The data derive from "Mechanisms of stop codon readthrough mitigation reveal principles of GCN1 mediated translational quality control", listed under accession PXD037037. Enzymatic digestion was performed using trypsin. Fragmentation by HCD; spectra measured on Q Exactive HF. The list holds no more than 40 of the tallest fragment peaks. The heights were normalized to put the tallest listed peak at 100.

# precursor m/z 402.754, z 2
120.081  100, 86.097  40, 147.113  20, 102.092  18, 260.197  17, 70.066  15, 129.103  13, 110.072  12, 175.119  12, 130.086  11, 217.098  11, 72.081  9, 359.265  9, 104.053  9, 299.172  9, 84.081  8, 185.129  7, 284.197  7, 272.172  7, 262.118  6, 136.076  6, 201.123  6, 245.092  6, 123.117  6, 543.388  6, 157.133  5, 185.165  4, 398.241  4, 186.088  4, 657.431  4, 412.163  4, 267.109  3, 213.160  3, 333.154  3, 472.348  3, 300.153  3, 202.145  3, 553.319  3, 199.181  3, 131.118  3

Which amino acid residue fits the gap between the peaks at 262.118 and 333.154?
Gap 71.036: alanine (A), residue mass 71.037.

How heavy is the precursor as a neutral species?
803.493 Da. Working: subtract the proton mass 1.00728 from the m/z, then multiply by 2.

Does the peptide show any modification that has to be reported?
No, nothing to report.

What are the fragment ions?
y1 +K (147.113), y2 +L (260.197), y3 +V (359.265), y4 +I (472.348), y5 +A (543.388), y6 +N (657.431), b2 +FN (262.118), b3 +A (333.154), y1-H2O (129.103), y1-NH3 (130.086), b2-NH3 (245.092), AI-CO internal (157.133), AI internal (185.129), IV-CO internal (185.165), NA internal (186.088), IV internal (213.160), AIV internal (284.197), NAI internal (299.172), NAIV internal (398.241), Imm-V (72.081), Imm-K-NH3 (84.081), Imm-L/I (86.097), Imm-F (120.081)

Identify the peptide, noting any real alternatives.
FNAIVLK (confidence 0.99)

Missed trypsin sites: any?
Count: 0.

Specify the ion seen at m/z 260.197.
The signal at m/z 260.197 is annotated y2: the last 2 residues (LK), charge 1+.